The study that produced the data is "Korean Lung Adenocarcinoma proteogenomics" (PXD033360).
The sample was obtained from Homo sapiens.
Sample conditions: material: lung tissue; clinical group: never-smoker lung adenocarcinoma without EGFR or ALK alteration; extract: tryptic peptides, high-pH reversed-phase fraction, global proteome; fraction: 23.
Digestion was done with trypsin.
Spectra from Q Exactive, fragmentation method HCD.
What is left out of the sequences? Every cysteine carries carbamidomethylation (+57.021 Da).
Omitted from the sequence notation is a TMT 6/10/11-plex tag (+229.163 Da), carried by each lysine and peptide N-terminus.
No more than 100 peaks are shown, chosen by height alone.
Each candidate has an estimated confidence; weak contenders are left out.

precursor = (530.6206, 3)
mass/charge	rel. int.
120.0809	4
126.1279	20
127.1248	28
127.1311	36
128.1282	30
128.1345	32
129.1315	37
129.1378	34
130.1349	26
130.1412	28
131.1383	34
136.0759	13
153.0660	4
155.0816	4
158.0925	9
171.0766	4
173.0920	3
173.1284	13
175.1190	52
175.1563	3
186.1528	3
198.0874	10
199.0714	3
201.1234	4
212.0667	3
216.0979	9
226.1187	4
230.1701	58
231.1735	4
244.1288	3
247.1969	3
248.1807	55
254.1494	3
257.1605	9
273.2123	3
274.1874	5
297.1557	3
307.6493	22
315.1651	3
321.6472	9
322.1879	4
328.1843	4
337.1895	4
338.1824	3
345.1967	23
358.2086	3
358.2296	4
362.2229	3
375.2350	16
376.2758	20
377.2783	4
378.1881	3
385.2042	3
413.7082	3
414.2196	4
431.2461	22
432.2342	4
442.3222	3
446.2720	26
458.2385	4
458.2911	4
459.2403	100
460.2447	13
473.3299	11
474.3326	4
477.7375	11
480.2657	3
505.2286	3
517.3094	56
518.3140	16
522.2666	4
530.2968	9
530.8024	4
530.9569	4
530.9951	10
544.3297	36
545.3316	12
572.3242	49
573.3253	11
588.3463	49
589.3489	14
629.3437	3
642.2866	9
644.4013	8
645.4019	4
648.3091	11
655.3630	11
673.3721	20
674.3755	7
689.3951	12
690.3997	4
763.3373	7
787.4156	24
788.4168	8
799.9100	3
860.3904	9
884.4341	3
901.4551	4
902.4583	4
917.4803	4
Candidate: DNITNNTAAATVR
How sure: 99%
Could also be: -
Mods: only the fixed ones
Formula: C62[13C]4H113N20[15N]O24
Theoretical neutral mass: 1588.8372 Da
Precursor error: +1.7 ppm
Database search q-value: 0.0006
Species: Homo sapiens
Order not fixed by the main ion series: none
Peak identities: reporter ion at 126.1279, reporter ion at 127.1248, reporter ion at 127.1311, reporter ion at 128.1282, reporter ion at 128.1345, reporter ion at 129.1315, reporter ion at 129.1378, reporter ion at 130.1349, reporter ion at 130.1412, reporter ion at 131.1383, int TA-H2O at 155.0816, y1-NH3 at 158.0925, int TA at 173.0920, int TV-CO at 173.1284, y1 at 175.1190, int TN-H2O at 198.0874, int TV at 201.1234, int TN at 216.0979, int TAA-H2O at 226.1187, tag ion at 230.1701, tag ion 13C at 231.1735, int TAA at 244.1288, y2-NH3 at 257.1605, y2 at 274.1874, int TAAA at 315.1651, b1 at 345.1967, y3-NH3 at 358.2086, y3 at 375.2350, a2 at 431.2461, y4 at 446.2720, b2 at 459.2403, b2 13C at 460.2447, y5 at 517.3094, y5 13C at 518.3140, a3 at 544.3297, a3 13C at 545.3316, b3 at 572.3242, b3 13C at 573.3253, y6 at 588.3463, y6 13C at 589.3489, b4-H2O at 655.3630, b4 at 673.3721, b4 13C at 674.3755, y7 at 689.3951, y7 13C at 690.3997, b5 at 787.4156, b5 13C at 788.4168, b6-NH3 at 884.4341, b6 at 901.4551, b6 13C at 902.4583, y9 at 917.4803